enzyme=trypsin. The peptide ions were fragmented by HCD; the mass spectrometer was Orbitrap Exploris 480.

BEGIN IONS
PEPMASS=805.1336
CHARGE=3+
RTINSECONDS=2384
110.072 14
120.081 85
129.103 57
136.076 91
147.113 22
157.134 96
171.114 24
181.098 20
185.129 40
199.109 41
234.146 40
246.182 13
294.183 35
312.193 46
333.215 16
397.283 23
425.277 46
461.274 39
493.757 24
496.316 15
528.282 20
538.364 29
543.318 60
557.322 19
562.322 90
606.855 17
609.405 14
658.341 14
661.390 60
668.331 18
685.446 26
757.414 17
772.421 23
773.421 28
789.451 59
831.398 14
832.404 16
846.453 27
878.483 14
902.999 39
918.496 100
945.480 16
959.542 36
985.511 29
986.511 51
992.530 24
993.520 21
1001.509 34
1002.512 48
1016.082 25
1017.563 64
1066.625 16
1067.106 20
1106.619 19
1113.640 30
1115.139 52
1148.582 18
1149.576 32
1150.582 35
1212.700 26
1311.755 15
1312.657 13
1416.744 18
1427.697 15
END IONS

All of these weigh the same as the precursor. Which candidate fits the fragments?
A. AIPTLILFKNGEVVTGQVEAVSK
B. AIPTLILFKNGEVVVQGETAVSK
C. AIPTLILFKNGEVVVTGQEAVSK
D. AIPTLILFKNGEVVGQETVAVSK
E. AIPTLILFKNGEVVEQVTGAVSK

AIPTLILFKNGEVVEQVTGAVSK, option E. Count the b and y ions that match: 14 for A, 14 for B, 14 for C, 14 for D and 18 for E.

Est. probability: 99%
What each peak is: 120.081 Imm-F, 129.103 y1-H2O, 147.113 y1, 157.134 a2, 171.114 int. AV, 181.098 int. PT-H2O, 185.129 b2, 199.109 int. PT, 234.146 y2, 294.183 int. IPT-H2O, 312.193 int. IPT, 333.215 y3, 425.277 int. IPTL, 461.274 y5, 496.316 b5, 538.364 int. PTLIL, 562.322 y6, 609.405 b6, 661.390 y7, 772.421 y8-NH3, 789.451 y8, 846.453 y16 2+, 902.999 y17 2+, 918.496 y9, 959.542 y18 2+, 1016.082 y19 2+, 1017.563 y10, 1106.619 y21-NH3 2+, 1115.139 y21 2+, 1416.744 y14
Likely interfering peptide: DGRPLEYIGFYNPMVDPAEVK/3 at m/z 804.07, with 246.182 y2, 543.318 y5, 658.341 y6, 757.414 y7, 985.511 y9, 1001.509 b9, 1148.582 b10